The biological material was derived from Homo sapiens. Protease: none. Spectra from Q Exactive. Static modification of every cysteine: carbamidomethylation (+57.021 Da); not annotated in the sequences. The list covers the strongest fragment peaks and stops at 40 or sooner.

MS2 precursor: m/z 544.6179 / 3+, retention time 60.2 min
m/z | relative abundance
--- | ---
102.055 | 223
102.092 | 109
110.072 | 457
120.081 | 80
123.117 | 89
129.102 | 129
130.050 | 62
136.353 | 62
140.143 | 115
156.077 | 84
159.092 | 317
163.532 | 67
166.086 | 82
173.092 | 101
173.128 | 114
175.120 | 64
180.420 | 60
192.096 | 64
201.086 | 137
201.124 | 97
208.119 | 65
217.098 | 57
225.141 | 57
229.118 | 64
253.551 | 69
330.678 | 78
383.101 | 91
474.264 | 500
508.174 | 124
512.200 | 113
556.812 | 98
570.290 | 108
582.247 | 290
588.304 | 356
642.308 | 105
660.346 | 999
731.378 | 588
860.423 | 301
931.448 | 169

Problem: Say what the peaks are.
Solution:
y4: 474.264
y5 +W: 660.346
y5^2: 330.678
y6 +A: 731.378
y7 +E: 860.423
y8 +A: 931.448
b2 +LS: 201.124
b6: 588.304
y2-H2O: 229.118
b6-H2O: 570.290
a2: 173.128
TA internal: 173.092
AE internal: 201.086
imm(E): 102.055
imm(W): 159.092

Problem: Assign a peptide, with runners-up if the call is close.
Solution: LSNTTAIAEAWARLD
Posterior probability: 99%

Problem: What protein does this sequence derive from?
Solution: Tubulin alpha-1A chain (TUBA1A, Q71U36), residues 378 to 392 (shared; other genes: 4).

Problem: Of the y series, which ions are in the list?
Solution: y4, y5, y6, y7 and y8.

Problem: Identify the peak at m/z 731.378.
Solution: It is y6 at m/z 731.378: the last 6 residues (AWARLD), charge 1+.